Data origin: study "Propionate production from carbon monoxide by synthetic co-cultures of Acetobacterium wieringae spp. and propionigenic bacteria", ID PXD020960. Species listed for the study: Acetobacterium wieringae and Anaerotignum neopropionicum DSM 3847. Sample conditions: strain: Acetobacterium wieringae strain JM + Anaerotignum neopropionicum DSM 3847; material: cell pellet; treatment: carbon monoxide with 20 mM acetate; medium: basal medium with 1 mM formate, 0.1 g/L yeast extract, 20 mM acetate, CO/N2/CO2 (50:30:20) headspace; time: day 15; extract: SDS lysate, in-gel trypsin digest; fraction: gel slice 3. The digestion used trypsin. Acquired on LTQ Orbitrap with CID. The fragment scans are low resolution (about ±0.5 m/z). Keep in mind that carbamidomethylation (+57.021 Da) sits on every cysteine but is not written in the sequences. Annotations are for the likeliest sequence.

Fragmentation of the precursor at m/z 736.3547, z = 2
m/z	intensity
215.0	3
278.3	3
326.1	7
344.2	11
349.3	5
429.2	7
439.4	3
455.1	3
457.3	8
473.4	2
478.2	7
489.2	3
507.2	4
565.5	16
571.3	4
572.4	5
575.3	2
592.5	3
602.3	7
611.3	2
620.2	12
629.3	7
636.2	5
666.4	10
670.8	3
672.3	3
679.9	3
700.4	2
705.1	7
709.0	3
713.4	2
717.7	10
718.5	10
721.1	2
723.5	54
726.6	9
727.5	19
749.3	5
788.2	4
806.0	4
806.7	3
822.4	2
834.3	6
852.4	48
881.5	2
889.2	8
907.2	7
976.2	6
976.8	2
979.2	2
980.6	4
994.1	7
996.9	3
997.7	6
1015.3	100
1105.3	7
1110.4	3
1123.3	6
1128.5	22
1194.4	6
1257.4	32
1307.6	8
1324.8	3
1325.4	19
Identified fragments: b2 215.0, y2 278.3, b3-H2O 326.1, b3 344.2, y3 349.3, a4 429.2, b4-H2O 439.4, b4 457.3, y4 478.2, y5 565.5, b5-H2O 602.3, b5 620.2, y11^2+ 629.3, y6 666.4, y12^2+ 679.9, y7 723.5, parent-H2O^2+ 727.5, b6 749.3, y8-H2O 834.3, y8 852.4, b8 907.2, y9 1015.3, b10-H2O 1105.3, y10-H2O 1110.4, b10 1123.3, y10 1128.5, b11 1194.4, y11 1257.4, b12-H2O 1307.6, b12 1325.4
Top hit: ITEIYEGTSEAMK
Confidence: almost certain, 99%
Modifications: none
Theoretical neutral mass: 1470.6912 Da
Matched intensity: 76%
Cleavages seen: 12 of 12
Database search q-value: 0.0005
Source protein: Acyl-CoA dehydrogenase (acdA_1, A0A136WBL6)
Position in protein: 358-370
Precursor neutral mass: 1470.695 Da